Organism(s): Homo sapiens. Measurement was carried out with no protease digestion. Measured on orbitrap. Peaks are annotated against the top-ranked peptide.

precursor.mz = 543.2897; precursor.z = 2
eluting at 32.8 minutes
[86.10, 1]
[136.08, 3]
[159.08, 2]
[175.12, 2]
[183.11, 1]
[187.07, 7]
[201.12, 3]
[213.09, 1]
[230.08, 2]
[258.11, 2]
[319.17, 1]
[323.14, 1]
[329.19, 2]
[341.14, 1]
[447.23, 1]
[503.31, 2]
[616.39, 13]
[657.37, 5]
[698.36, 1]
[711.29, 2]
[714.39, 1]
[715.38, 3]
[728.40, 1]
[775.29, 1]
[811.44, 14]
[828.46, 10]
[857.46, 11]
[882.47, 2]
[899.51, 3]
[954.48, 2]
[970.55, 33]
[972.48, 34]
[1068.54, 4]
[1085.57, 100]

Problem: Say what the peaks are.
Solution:
616.39: y(5)
828.46: y(7) +PD
899.51: y(8) +A
970.55: y(9) +A
187.07: b(2) +DA
258.11: b(3) +A
954.48: b(9)
714.39: y(6)-NH3
811.44: y(7)-NH3
882.47: y(8)-NH3
159.08: a(2)
1085.57: precursor
86.10: imm. L/I

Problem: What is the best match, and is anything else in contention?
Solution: DAAPDATRRL, confident

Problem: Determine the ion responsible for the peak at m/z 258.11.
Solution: m/z 258.11 = b(3); the first 3 residues (DAA), charge 1+.